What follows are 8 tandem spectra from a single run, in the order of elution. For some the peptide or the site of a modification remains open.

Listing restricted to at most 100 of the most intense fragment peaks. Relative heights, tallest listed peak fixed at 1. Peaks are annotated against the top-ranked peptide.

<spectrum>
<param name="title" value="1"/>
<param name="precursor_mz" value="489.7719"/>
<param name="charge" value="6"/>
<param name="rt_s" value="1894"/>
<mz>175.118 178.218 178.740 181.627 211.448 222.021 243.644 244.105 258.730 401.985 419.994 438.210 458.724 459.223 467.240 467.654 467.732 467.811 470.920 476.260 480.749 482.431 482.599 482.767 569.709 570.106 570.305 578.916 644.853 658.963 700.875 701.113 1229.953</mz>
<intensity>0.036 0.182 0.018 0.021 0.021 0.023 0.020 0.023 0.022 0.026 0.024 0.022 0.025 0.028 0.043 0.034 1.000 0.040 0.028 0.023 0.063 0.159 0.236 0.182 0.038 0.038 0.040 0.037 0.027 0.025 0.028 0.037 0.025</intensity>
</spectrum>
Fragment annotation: -
Likeliest peptide: unknown

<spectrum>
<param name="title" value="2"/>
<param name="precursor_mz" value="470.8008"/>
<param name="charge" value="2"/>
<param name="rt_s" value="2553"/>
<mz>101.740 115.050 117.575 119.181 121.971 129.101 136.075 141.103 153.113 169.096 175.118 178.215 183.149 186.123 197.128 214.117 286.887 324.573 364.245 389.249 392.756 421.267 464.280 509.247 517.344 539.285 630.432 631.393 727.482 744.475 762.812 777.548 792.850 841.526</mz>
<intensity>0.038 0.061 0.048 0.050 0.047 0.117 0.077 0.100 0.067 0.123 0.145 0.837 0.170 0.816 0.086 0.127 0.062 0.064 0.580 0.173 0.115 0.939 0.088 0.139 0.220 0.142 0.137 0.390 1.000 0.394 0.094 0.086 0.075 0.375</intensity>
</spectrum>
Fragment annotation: 175.118 [y(1)]; 389.249 [y(3)]; 517.344 [y(4)]; 630.432 [y(5)]; 727.482 [y(6)]; 364.245 [y(6)++]; 214.117 [b(2)]; 186.123 [a(2)]; 197.128 [VP internal]
Likeliest peptide: NVPLKTIR
Posterior probability: 90%
Modifications: none
Chemical formula: C42H77N13O11
Calculated mass: 939.5866 Da

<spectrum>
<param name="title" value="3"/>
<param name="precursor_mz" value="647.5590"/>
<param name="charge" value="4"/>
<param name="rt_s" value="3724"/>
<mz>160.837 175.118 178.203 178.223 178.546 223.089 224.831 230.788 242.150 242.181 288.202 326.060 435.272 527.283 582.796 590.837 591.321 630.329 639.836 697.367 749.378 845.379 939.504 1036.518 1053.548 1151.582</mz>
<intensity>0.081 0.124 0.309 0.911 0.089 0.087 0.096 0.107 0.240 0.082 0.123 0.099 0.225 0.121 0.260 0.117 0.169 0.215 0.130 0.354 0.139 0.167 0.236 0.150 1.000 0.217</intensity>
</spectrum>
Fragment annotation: -
Likeliest peptide: no reliable match

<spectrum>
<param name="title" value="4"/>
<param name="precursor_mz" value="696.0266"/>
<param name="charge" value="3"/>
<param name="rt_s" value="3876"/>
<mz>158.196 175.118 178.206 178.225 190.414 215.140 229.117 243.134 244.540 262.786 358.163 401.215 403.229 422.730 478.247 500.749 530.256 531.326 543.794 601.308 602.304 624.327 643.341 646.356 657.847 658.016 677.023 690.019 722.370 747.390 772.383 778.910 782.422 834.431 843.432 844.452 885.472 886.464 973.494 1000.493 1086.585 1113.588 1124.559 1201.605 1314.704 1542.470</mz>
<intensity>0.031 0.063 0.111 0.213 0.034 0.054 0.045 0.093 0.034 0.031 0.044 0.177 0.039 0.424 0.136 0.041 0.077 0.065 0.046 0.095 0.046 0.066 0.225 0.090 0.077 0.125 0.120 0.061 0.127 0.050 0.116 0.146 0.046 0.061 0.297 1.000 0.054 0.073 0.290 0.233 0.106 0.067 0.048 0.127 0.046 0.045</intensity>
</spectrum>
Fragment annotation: -
Likeliest peptide: no confident match

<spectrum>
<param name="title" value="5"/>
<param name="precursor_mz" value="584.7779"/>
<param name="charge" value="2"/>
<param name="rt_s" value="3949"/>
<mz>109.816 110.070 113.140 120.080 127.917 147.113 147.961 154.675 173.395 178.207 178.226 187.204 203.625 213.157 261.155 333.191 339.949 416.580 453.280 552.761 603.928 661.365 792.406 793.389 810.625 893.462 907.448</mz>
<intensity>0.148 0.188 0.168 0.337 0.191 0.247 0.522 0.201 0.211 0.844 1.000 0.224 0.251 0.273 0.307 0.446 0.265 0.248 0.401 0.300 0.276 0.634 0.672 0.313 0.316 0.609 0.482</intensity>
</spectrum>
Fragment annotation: 147.113 [y(1)]; 333.191 [y(2)]; 661.365 [y(5)]; 792.406 [y(6)]; 893.462 [y(7)]
Likeliest peptide: GSMTMSIQWK
Posterior probability: 95%
Modifications: none
Chemical formula: C50H81N13O15S2
Calculated mass: 1167.5417 Da

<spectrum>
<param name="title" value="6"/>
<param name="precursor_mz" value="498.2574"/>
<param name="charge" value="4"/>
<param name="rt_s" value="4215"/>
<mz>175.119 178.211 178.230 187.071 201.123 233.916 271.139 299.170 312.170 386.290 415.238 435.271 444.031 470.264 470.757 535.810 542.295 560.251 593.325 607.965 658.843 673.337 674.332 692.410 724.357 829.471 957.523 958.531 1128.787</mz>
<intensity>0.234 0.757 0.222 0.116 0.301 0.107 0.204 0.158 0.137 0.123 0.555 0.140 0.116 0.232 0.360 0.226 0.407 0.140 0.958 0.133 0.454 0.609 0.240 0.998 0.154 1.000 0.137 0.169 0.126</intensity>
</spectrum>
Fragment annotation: -
Likeliest peptide: unidentified

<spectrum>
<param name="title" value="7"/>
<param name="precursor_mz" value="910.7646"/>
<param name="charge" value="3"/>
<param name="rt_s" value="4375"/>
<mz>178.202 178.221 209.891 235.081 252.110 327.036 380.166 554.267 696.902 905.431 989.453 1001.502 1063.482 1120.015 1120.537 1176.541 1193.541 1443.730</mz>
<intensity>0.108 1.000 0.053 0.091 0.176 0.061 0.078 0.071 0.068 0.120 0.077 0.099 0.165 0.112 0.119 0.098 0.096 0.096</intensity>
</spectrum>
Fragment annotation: -
Likeliest peptide: no peptide assigned

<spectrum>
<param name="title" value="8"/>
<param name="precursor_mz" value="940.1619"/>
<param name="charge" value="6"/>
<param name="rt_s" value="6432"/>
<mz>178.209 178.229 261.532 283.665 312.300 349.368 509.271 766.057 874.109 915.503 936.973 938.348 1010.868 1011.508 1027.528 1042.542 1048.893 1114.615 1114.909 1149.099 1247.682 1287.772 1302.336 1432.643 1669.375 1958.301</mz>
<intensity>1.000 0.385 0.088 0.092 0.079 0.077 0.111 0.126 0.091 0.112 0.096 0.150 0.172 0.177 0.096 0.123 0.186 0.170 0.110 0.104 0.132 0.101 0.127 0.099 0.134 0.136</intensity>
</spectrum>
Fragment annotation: -
Likeliest peptide: unknown

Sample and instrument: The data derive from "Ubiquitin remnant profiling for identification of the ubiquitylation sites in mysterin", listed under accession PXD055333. Organism: Homo sapiens. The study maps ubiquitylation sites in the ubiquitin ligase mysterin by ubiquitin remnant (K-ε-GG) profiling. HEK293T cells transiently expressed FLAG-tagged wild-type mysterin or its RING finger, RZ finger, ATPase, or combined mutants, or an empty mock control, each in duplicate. Proteins were subjected to digestion with trypsin. MS/MS on Orbitrap Fusion Lumos, fragmentation by HCD.